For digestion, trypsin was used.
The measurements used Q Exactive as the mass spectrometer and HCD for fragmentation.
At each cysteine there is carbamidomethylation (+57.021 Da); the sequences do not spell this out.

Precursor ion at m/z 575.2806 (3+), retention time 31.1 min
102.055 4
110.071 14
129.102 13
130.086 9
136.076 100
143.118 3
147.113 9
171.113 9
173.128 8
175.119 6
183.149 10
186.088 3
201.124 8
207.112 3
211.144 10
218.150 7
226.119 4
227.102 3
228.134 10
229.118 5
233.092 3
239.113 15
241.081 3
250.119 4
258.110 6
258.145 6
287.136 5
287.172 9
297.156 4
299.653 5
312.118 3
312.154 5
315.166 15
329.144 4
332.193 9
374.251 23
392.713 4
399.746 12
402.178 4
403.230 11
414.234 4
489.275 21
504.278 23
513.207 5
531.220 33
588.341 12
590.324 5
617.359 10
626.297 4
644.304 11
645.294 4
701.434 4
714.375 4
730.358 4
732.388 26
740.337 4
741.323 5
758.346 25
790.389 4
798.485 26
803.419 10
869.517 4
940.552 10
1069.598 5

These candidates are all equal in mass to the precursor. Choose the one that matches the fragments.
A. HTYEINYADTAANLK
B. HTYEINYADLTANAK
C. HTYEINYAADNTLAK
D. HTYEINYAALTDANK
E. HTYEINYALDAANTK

Answer: B, HTYEINYADLTANAK. A count of matched b and y ions gives 9 for A, 13 for B, 9 for C, 9 for D and 9 for E.

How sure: 0.99
Fragment matches: 102.055 imm. E | 110.071 imm. H | 129.102 y1-H2O | 130.086 y1-NH3 | 136.076 imm. Y | 147.113 y1 | 186.088 int. AN | 201.124 y2-NH3 | 218.150 y2 | 228.134 int. IN | 229.118 int. DL | 239.113 b2 | 287.136 int. TAN | 315.166 y3-NH3 | 332.193 y3 | 402.178 b3 | 403.230 y4 | 504.278 y5 | 513.207 b4-H2O | 531.220 b4 | 617.359 y6 | 626.297 b5-H2O | 644.304 b5 | 714.375 y7-H2O | 732.388 y7 | 740.337 b6-H2O | 741.323 b6-NH3 | 758.346 b6 | 803.419 y8